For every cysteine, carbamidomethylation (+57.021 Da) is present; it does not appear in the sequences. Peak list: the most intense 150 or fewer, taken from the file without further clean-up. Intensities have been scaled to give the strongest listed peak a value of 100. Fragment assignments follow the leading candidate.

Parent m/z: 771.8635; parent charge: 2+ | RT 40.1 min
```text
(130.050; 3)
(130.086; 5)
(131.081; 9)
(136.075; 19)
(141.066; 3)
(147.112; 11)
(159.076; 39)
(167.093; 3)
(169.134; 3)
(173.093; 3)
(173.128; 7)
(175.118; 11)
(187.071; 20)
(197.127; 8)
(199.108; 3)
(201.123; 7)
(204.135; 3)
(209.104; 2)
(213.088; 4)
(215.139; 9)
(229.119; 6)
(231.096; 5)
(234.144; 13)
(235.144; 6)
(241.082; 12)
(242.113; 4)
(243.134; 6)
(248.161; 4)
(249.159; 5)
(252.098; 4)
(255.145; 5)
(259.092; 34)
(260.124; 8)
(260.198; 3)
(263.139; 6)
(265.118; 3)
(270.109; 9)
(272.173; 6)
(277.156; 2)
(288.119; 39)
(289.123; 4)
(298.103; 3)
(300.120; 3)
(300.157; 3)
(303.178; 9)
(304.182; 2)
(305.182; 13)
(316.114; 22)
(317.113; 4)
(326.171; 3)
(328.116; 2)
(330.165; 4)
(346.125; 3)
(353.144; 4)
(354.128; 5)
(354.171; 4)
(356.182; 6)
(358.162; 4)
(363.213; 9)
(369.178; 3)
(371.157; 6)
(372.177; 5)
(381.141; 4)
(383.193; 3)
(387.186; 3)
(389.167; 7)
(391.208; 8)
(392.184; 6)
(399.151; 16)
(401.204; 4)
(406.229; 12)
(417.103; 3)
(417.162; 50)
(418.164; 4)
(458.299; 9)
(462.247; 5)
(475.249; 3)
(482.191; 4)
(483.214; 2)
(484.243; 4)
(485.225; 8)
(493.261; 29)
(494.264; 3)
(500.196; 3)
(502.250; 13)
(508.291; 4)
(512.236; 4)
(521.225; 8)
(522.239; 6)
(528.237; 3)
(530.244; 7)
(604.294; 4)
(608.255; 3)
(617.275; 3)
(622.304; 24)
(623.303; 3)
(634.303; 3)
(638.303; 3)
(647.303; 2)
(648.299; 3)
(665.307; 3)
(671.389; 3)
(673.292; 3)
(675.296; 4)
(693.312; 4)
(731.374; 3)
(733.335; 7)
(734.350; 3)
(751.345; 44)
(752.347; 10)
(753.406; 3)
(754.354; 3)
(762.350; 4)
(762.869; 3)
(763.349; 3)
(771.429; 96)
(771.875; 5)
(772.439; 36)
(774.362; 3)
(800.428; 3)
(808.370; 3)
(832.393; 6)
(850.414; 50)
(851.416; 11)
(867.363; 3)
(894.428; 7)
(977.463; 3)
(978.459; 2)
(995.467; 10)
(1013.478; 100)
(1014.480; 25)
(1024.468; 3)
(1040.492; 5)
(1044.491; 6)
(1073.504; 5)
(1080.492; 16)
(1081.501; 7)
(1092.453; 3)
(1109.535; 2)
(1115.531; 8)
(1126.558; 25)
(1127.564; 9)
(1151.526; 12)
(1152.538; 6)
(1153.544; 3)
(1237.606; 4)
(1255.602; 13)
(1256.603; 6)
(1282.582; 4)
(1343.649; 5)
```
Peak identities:
- y1-NH3, 130.086
- a2, 131.081
- Imm-Y, 136.075
- b2-H2O, 141.066
- y1, 147.112
- b2, 159.076
- int. TA, 173.093
- int. GE, 187.071
- int. VE-CO, 201.123
- int. EI-CO, 215.139
- int. VE, 229.119
- int. EE-CO, 231.096
- y2, 234.144
- int. YV-CO, 235.144
- int. EE-H2O, 241.082
- int. EI, 243.134
- int. IY-CO, 249.159
- int. EE, 259.092
- a3, 260.124
- int. YV, 263.139
- b3-H2O, 270.109
- int. IY, 277.156
- b3, 288.119
- b3 M+1, 289.123
- int. GEE-H2O, 298.103
- y3, 305.182
- int. GEE, 316.114
- int. EES-H2O, 328.116
- int. EES, 346.125
- int. VEE, 358.162
- int. EEI, 372.177
- a4, 389.167
- int. YVE, 392.184
- b4-H2O, 399.151
- y4, 406.229
- b4, 417.162
- b4 M+1, 418.164
- y5-H2O, 475.249
- y5, 493.261
- y5 M+1, 494.264
- a5, 502.250
- b5-H2O, 512.236
- int. YVEE, 521.225
- b5, 530.244
- y6-H2O, 604.294
- y6, 622.304
- y6 M+1, 623.303
- b6-H2O, 675.296
- b6, 693.312
- y7-H2O, 733.335
- y7, 751.345
- y7 M+1, 752.347
- b7-H2O, 774.362
- y8, 850.414
- y8 M+1, 851.416
- y9-H2O, 995.467
- y9, 1013.478
- y9 M+1, 1014.480
- y10-NH3, 1109.535
- y10, 1126.558
- y10 M+1, 1127.564
- y11, 1255.602
- y11 M+1, 1256.603
Best match: TGEEIYVEESTASK - 99%
Calculated mass: 1541.7097 Da
Precursor mass error: +1.8 ppm
Cleavages seen: 12 of 13
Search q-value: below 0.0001
From protein: Mitochondrial proton/calcium exchanger protein (LETM1, A0A6J2DCY5)
Protein's organism: Zalophus californianus
Order not shown by the fragments: T1-G2

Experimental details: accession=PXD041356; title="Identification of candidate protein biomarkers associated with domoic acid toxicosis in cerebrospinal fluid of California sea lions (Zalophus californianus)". Origin (species): Zalophus californianus. Sample conditions: material: cerebrospinal fluid; setting: stranded animals in rehabilitation, collected post-mortem. The protein sample was treated with trypsin for digestion. Spectra from Orbitrap Fusion Lumos.